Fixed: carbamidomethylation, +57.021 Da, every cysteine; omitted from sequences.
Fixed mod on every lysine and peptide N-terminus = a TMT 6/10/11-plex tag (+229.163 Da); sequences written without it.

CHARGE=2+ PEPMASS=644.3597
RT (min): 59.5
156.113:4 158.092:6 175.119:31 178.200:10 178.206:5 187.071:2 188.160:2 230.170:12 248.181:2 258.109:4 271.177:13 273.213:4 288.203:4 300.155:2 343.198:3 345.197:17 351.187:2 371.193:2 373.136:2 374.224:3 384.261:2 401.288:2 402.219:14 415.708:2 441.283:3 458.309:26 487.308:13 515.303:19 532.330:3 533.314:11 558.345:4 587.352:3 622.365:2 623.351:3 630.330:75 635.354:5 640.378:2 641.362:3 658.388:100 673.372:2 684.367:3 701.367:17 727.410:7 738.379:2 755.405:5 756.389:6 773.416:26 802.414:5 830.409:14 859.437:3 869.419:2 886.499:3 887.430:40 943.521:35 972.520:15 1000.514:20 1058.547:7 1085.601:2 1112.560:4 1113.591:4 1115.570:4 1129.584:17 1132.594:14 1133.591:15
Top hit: DGLN(deam)AEGLLR
Estimated confidence: 99%
Mods: deamidation on N4 | Elemental formula: C52[13C]4H95N14[15N]O19 | Calculated monoisotopic mass: 1286.7033 Da | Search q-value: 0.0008 | Source protein: Regucalcin (Rgn, Q64374) | Taxon: Mus musculus | Stretches of unproven order: none
Assignments: 175.119 [y1], 288.203 [y2], 401.288 [y3], 458.309 [y4], 587.352 [y5], 658.388 [y6], 773.416 [y7], 886.499 [y8], 943.521 [y9], 345.197 [b1], 402.219 [b2], 515.303 [b3], 630.330 [b4], 701.367 [b5], 830.409 [b6], 887.430 [b7], 1000.514 [b8], 1113.591 [b9], 158.092 [y1-NH3], 271.177 [y2-NH3], 384.261 [y3-NH3], 441.283 [y4-NH3], 640.378 [y6-H2O], 641.362 [y6-NH3], 755.405 [y7-H2O], 756.389 [y7-NH3], 869.419 [b7-H2O], 374.224 [a2], 487.308 [a3], 673.372 [a5], 802.414 [a6], 859.437 [a7], 972.520 [a8], 1085.601 [a9], 635.354 [parent-H2O(2+)], 187.071 [N(deam)A internal], 258.109 [AEG internal], 300.155 [LN(deam)A internal], 371.193 [AEGL internal], 373.136 [N(deam)AEG internal], 230.170 [cleaved tag]

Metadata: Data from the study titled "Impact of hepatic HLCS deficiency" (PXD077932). Source species: Mus musculus. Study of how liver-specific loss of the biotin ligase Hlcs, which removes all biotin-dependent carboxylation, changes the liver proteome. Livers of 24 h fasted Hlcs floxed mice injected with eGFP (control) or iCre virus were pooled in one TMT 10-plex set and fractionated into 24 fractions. Sample details: run type: fraction series; material: liver; genotype: Hlcs floxed; time: 24 h fasted; tmt mix: eGFP-injected control and iCre-injected Hlcs liver knockout; fraction: 19. Digest: trypsin. Mass spectrometer: Orbitrap Fusion Lumos. Fragmentation method: HCD.